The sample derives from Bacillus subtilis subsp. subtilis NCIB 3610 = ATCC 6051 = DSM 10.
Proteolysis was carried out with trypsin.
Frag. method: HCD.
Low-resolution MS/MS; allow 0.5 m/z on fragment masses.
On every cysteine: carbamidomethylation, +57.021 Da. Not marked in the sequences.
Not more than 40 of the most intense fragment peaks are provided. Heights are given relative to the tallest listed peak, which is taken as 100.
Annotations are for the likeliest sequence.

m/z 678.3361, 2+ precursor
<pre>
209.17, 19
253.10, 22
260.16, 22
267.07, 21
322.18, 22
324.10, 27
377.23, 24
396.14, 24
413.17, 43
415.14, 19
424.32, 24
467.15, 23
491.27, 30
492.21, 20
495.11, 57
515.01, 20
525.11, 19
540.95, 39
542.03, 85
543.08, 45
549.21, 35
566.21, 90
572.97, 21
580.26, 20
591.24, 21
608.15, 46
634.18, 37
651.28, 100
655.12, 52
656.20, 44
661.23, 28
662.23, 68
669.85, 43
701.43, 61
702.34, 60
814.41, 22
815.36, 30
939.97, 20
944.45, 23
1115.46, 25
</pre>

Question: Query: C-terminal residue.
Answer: K (lysine).

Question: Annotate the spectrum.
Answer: y2 = 260.16, b3 = 413.17, y5 = 491.27, y10²⁺ = 540.95, b4 = 542.03, b5 = 655.12, y7 = 701.43, y8 = 814.41

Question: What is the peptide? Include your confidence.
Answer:
1) CDHELPISGSIK, probability 99%

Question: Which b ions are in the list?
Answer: b3, b4 and b5.

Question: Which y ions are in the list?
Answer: y2, y5, y7, y8 and y10.

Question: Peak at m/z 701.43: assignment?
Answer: The peak at m/z 701.43 is assigned to y7, which represents the last 7 residues (PISGSIK), charge 1+.